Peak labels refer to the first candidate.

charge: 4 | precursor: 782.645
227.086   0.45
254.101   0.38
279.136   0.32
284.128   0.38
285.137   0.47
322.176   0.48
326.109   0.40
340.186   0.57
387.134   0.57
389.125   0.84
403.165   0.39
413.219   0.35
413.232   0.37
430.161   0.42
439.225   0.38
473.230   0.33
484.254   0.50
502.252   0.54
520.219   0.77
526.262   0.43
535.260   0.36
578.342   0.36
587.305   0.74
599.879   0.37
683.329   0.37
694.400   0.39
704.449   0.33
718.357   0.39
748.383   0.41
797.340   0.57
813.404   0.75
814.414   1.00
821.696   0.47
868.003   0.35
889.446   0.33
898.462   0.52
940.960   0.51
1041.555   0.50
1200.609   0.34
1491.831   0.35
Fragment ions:
  813.404 y6
  587.305 y4
  387.134 b4
  797.340 b8
  254.101 b3-18
ID: CPADEPLAIMKPEIVFFGENLPEQFHR (about even)
Measured neutral mass: 3126.551 Da

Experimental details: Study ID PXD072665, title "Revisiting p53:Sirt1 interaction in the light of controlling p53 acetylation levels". The sample derives from Homo sapiens. Recombinant proteins cross-linked with DSBU (50-fold excess, 4 °C, 60 min) or incubated with NAD+; digested with trypsin/AspN or ArgC; nano-LC C18 120 min gradient; timsTOF Pro DDA-PASEF. Experimental condition: material: recombinant Sirt1; treatment: DSBU cross-linking; extract: AspN and trypsin digest. The peptides come from proteins digested with trypsin.